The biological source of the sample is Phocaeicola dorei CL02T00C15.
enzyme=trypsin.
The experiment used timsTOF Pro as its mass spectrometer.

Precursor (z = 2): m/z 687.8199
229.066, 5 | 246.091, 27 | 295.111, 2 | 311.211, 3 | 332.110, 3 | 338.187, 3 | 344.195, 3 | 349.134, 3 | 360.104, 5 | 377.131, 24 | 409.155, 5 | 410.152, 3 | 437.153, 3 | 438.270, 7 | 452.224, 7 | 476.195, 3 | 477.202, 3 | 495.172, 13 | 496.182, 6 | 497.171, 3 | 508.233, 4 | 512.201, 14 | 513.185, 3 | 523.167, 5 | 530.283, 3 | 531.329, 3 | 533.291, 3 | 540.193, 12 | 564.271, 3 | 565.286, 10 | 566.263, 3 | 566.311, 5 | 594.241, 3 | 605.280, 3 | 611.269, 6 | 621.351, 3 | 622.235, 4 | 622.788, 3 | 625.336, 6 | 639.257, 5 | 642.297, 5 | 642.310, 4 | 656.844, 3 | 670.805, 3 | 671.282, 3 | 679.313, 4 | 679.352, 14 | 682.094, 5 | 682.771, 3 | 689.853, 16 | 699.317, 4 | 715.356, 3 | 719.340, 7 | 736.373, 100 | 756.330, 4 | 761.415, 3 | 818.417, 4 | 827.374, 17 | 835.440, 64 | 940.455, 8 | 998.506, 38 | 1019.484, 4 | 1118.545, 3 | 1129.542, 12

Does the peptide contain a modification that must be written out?
No, none.

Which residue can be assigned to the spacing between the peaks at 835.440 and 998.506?
The separation is 163.066, consistent with tyrosine (Y) at residue mass 163.063.

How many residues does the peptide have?
Length: 11 residues.

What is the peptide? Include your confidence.
1) MNMYVGNLNYR (confident)

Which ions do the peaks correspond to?
ion	m/z
b2-17	229.066
b2	246.091
internal MY	295.111
a3	349.134
b3-17	360.104
b3	377.131
internal NMY	409.155
y3	452.224
a4	512.201
b4-17	523.167
b4	540.193
a5	611.269
b5-17	622.235
b5	639.257
y5	679.352
y6-17	719.340
y6	736.373
y7-17	818.417
y7	835.440
y8	998.506
y9	1129.542

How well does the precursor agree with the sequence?
The calculated m/z comes out at 687.8183, for an error of +2.3 ppm.

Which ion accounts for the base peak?
At m/z 736.373: y6, corresponding to the last 6 residues (GNLNYR), charge 1+.

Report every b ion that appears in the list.
b2, b3, b4 and b5.